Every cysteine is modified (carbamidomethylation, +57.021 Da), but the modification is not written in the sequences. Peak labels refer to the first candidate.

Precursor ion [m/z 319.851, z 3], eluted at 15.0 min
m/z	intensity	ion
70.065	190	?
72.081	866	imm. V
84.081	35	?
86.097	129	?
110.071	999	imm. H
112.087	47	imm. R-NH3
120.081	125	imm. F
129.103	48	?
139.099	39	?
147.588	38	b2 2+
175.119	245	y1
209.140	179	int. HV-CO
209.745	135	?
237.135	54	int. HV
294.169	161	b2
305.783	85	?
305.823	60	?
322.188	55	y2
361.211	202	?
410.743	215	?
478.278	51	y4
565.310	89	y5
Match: RHVSGVFR [confident]
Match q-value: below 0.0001 | Species: Toxoplasma gondii | Stretches of unproven order: R1-H2, G5-V6

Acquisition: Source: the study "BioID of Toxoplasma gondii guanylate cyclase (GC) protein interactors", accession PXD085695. Organism(s): Toxoplasma gondii RH. Conditions of this sample: strain: RH; material: tachyzoites (purified from human foreskin fibroblasts); treatment: biotin 160 µM; time: 18 h; medium: D10 medium on human foreskin fibroblasts; extract: streptavidin pull-down of biotinylated proteins, on-bead trypsin digest. The digesting enzyme was trypsin. Source instrument: Q Exactive.